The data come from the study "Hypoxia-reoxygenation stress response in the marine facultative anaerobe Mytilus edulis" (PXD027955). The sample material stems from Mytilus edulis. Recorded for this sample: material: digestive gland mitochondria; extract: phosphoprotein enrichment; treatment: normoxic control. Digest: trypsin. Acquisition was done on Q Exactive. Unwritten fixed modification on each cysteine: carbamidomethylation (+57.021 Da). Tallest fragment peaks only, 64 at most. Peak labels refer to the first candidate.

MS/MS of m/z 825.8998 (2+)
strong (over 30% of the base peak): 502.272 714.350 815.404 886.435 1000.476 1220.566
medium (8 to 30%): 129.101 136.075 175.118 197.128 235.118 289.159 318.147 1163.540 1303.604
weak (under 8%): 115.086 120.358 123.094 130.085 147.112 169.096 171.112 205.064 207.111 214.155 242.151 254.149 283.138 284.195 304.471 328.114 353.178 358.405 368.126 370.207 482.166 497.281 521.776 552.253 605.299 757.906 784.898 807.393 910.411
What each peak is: 714.350 -> y(6), 1220.566 -> y(11), 1000.476 -> y(9), 815.404 -> y(7), 886.435 -> y(8), 502.272 -> y(4), 1163.540 -> y(10), 136.075 -> imm. Y, 1303.604 -> y(12)-CH4SO, 175.118 -> y(1), 318.147 -> internal GIM(ox), 289.159 -> y(2), 205.064 -> internal M(ox)G, 368.126 -> internal M(ox)GY, 171.112 -> b(2), 482.166 -> internal M(ox)GYN, 284.195 -> b(3)
Call: IGIM(ox)GYNATPDNVNR
How sure: 0.99
Modifications: oxidation on M4
Molecular formula: C69H111N21O24S
Theoretical neutral mass: 1649.7832 Da
Precursor error: +1.1 ppm
Intensity explained: 74%
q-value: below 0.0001
From protein: alanine--glyoxylate transaminase (MEDL_37906, A0A8S3T2C7)
Organism: Mytilus edulis